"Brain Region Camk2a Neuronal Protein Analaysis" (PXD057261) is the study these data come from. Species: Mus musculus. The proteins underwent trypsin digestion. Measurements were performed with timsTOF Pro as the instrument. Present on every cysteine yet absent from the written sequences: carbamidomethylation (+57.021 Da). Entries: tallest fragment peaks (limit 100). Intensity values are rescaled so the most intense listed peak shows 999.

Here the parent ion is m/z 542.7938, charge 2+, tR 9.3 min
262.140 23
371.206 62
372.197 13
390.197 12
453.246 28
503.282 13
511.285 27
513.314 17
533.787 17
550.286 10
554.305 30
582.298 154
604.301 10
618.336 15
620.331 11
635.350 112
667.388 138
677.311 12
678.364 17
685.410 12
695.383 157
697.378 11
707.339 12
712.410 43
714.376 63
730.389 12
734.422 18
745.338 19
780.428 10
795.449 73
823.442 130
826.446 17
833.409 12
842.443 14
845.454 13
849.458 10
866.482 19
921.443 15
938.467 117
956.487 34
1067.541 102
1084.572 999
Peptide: [+27.9949]-SVRPNLQDK [80%]
Measured neutral mass: 1083.573 Da
Fragment annotation:
- 262.140: y2+
- 371.206: b3+
- 390.197: y3+
- 453.246: internal-PNLQ
- 503.282: y4+
- 533.787: precursor-H2O++
- 554.305: a5+
- 582.298: b5+
- 667.388: a6+
- 678.364: b6-NH3+
- 695.383: b6+
- 714.376: y6+
- 795.449: a7+
- 823.442: b7+
- 921.443: b8-NH3+
- 938.467: b8+
- 1084.572: precursor+